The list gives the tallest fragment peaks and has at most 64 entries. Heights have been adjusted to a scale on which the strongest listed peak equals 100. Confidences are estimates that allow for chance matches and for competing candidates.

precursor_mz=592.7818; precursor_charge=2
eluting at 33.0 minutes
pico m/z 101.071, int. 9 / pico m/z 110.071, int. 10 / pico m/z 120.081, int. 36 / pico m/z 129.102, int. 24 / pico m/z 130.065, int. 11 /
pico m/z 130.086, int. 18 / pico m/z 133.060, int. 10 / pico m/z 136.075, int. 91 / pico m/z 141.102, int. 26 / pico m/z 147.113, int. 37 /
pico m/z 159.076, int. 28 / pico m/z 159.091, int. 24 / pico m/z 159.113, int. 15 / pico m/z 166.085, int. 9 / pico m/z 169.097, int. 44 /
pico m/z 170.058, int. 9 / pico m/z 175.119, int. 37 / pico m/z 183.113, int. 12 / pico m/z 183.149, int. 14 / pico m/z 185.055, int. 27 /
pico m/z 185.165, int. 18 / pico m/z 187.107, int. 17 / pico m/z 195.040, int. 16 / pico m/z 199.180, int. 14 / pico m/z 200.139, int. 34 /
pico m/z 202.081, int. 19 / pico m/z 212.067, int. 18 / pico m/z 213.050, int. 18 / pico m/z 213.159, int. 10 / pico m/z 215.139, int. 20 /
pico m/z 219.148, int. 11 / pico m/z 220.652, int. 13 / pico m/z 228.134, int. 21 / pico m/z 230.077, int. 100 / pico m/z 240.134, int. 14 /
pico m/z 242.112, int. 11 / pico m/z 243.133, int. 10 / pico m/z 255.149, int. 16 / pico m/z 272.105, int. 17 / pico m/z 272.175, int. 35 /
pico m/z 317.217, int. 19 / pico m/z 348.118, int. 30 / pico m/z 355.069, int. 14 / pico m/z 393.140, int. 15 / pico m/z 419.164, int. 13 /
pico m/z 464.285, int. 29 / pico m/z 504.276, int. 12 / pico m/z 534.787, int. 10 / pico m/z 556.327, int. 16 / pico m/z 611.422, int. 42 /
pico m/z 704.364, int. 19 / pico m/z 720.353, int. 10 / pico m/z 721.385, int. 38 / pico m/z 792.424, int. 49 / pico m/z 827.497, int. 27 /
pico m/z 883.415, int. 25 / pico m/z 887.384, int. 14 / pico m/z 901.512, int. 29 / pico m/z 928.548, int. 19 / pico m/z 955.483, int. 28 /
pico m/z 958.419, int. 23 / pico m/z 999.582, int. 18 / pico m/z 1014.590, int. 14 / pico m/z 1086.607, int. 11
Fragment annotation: 101.071 is Q immonium | 120.081 is F immonium | 129.102 is y1-H2O | 130.086 is y1-NH3 | 136.075 is Y immonium | 147.113 is y1 | 202.081 is a2 | 212.067 is b2-H2O | 213.050 is b2-NH3 | 230.077 is b2 | 317.217 is y3 | 393.140 is b3 | 464.285 is y4 | 704.364 is y6-NH3 | 721.385 is y6 | 792.424 is y7 | 955.483 is y8
Peptide call: DNYAQEFGIK (very high)
PTMs: none; Chemical formula: C53H77N13O18; Neutral mass: 1183.549 Da; Residues the ladder does not order: D1-N2, Q5-E6, G8-I9

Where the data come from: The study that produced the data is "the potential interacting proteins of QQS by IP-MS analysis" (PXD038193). The sample was obtained from Arabidopsis thaliana. enzyme=trypsin. Tandem mass spectra were obtained on LTQ by means of HCD fragmentation.